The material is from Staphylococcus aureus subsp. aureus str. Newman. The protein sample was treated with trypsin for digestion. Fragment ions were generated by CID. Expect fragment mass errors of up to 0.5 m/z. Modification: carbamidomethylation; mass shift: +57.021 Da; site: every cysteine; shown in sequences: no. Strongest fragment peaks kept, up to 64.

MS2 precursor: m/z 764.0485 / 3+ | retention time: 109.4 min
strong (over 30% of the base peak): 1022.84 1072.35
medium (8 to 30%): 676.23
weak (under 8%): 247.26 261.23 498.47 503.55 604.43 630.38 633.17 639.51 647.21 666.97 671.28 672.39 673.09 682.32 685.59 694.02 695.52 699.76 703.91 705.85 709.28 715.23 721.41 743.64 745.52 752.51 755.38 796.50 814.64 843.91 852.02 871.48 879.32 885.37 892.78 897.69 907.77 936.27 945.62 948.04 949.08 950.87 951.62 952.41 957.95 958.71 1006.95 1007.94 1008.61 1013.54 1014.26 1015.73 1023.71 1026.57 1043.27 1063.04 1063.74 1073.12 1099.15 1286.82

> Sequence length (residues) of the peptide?
It contains 20 residues.

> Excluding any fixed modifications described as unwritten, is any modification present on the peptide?
Yes - oxidation on M11.

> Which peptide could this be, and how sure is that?
LFEITGLKDLM(+15.99)HVNEGTEVE [0.99]

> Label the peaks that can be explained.
1022.84 → b18++
1072.35 → b19++
676.23 → b18-H2O+++
1015.73 → y18++
957.95 → b17++
715.23 → b19+++
907.77 → b16++
843.91 → y15++
949.08 → b17-H2O++
814.64 → b14++
1063.04 → b19-H2O++

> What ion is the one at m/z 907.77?
The ion b16++ accounts for m/z 907.77: the first 16 residues (LFEITGLKDLMHVNEG), charge 2+.

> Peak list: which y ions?
y15 and y18.

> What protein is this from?
Anti-sigma-B factor antagonist (rsbV, P66837), residues 89 to 108.